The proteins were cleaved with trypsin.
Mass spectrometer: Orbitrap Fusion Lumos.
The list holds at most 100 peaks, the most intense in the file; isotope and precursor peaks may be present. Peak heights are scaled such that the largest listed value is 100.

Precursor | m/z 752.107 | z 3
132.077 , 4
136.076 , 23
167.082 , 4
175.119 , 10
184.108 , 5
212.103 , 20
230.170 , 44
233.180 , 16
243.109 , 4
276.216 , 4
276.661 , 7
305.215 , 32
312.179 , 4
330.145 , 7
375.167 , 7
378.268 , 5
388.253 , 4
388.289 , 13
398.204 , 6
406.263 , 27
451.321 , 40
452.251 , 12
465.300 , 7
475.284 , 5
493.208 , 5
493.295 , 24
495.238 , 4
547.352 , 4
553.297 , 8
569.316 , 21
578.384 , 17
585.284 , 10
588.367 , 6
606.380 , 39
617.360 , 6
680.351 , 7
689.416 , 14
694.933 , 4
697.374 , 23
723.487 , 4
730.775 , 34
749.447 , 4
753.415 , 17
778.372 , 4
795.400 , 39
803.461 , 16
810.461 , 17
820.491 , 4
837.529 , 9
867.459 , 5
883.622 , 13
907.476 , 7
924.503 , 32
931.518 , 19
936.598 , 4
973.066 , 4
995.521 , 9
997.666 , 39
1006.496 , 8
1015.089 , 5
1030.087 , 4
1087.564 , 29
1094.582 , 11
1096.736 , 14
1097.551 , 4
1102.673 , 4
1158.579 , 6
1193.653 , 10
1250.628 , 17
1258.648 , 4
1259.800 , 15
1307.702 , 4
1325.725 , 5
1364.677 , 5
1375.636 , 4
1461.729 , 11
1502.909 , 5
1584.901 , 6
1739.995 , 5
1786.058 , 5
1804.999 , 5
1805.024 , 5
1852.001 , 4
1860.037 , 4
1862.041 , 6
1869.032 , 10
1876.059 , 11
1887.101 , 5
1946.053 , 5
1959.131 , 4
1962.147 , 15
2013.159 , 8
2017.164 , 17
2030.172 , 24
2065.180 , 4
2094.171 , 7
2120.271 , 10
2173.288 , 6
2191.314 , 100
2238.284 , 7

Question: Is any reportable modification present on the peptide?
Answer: Yes, the peptide has a TMTpro tag on the N-terminus, oxidation on M4, a TMTpro tag on K10 and a TMTpro tag on K11.

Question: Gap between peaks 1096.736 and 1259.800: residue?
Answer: The gap is 163.064, which matches tyrosine (Y), residue mass 163.063.

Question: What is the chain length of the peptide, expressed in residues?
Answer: Peptide length = 11 residues.

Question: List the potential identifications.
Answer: [TMTpro]-TSLM[Oxidation]NQYVNK[TMTpro]K[TMTpro]
Confidence: very strong, 99%

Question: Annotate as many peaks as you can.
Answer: 136.076 = immonium Y; 305.215 = whole tag; 378.268 = a1; 406.263 = b1; 451.321 = y1; 465.300 = a2; 475.284 = b2-H2O; 493.295 = b2; 578.384 = a3; 588.367 = b3-H2O; 606.380 = b3; 689.416 = b4-CH4SO; 730.775 = p-CH4SO+++; 803.461 = b5-CH4SO; 867.459 = b5; 883.622 = y2; 931.518 = b6-CH4SO; 995.521 = b6; 997.666 = y3; 1094.582 = b7-CH4SO; 1096.736 = y4; 1158.579 = b7; 1193.653 = b8-CH4SO; 1259.800 = y5; 1307.702 = b9-CH4SO; 1739.995 = b10-CH4SO

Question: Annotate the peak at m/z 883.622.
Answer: The ion y2 gives the peak at m/z 883.622; it corresponds to the last 2 residues (KK), charge 1+.

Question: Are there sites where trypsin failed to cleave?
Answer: n = 1; after K10.

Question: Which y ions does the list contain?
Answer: y1, y2, y3, y4 and y5.